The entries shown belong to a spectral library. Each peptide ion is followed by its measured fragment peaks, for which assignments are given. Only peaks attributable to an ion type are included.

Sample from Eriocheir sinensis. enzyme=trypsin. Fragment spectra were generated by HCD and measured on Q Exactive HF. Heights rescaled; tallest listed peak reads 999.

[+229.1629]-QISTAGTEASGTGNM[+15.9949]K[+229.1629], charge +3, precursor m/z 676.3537
- 102.06|567 immonium E
- 141.07|194 internal GT-H2O
- 159.08|360 internal GT
- 213.09|135 internal TE-H2O
- 230.17|717 intact tag
- 231.10|182 internal TE
- 270.11|211 internal GTE-H2O
- 288.12|99 internal GTE
- 319.18|122 y3++
- 330.23|110 a1+
- 358.23|497 b1+
- 376.28|999 y1+
- 389.21|99 y5-H2O++
- 417.72|301 y6-H2O++
- 459.31|405 y2-CH4SO+
- 461.24|105 y7-H2O++
- 471.31|506 b2+
- 523.31|390 y2+
- 558.34|321 b3+
- 573.35|272 y3-CH4SO+
- 630.38|665 y4-CH4SO+
- 637.35|252 y3+
- 641.38|321 b4-H2O+
- 659.39|608 b4+
- 694.37|568 y4+
- 712.41|164 b5-H2O+
- 730.43|744 b5+
- 787.45|729 b6+
- 795.42|147 y5+
- 834.43|103 y6-H2O+
- 852.44|382 y6+
- 870.49|477 b7-H2O+
- 875.48|363 y7-CH4SO+
- 888.50|483 b7+
- 921.47|147 y7-H2O+
- 939.48|266 y7+
- 946.51|126 y8-CH4SO+
- 999.53|129 b8-H2O+
- 1010.51|116 y8+
- 1017.54|500 b8+
- 1088.58|283 b9+
- 1175.61|158 b10+
Posterior probability: 99%

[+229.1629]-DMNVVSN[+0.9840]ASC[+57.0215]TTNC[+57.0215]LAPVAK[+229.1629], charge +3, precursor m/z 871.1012
- 133.04|63 immonium C(cam)
- 169.10|18 internal AP
- 169.13|73 internal PV-CO
- 197.13|38 internal PV
- 216.10|18 internal TN
- 230.17|144 intact tag
- 246.13|25 internal C[+57.0215]L-CO
- 262.09|16 internal C[+57.0215]T
- 268.17|17 internal APV
- 274.11|24 internal SN[+0.9840]A
- 274.12|29 internal C[+57.0215]L
- 275.08|45 internal NC[+57.0215]
- 322.22|124 y4++
- 345.16|25 internal MNV
- 345.19|30 b1+
- 376.13|21 internal TNC[+57.0215]
- 376.28|198 y1+
- 388.17|20 internal NC[+57.0215]L
- 447.31|333 y2+
- 476.24|27 b2+
- 477.18|23 internal C[+57.0215]TTN
- 546.38|73 y3+
- 590.28|88 b3+
- 643.43|999 y4+
- 661.35|48 a4+
- 689.35|206 b4+
- 714.47|281 y5+
- 788.42|282 b5+
- 827.55|90 y6+
- 875.45|57 b6+
- 987.58|38 y7+
- 990.48|129 b7+
- 1061.51|113 b8+
- 1101.63|26 y8+
- 1120.55|17 a9+
- 1130.53|31 b9-H2O+
- 1148.54|101 b9+
- 1290.56|23 b10-H2O+
- 1308.57|45 b10+
- 1409.63|28 b11+
Posterior probability: 99%

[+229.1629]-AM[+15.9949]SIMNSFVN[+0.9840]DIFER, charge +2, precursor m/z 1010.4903
- 120.08|70 immonium F
- 158.09|25 y1-NH3+
- 175.12|283 y1+
- 230.17|272 intact tag
- 273.21|119 a1+
- 277.12|26 internal FE
- 287.14|36 y2-NH3+
- 301.21|182 b1+
- 384.24|70 b2-CH4SO+
- 434.20|68 y3-NH3+
- 448.24|38 b2+
- 451.23|48 y3+
- 471.28|89 b3-CH4SO+
- 507.28|36 a3+
- 535.27|38 b3+
- 564.31|387 y4+
- 584.36|107 b4-CH4SO+
- 648.36|55 b4+
- 679.34|602 y5+
- 715.40|76 b5-CH4SO+
- 779.40|28 b5+
- 794.37|202 y6+
- 829.44|59 b6-CH4SO+
- 893.44|59 b6+
- 916.48|53 b7-CH4SO+
- 978.49|999 prec-CH4SO++
- 1040.51|25 y8+
- 1063.54|47 b8-CH4SO+
- 1127.54|48 b8+
- 1162.61|66 b9-CH4SO+
- 1226.61|35 b9+
- 1241.58|40 y10+
- 1277.64|108 b10-CH4SO+
- 1341.63|47 b10+
- 1372.62|59 y11+
- 1392.67|61 b11-CH4SO+
- 1456.65|29 b11+
- 1485.70|36 y12+
- 1572.73|47 y13+
- 1655.76|29 y14-CH4SO+
- 1656.78|33 y14-CH4SO+ isotope
Posterior probability: 99%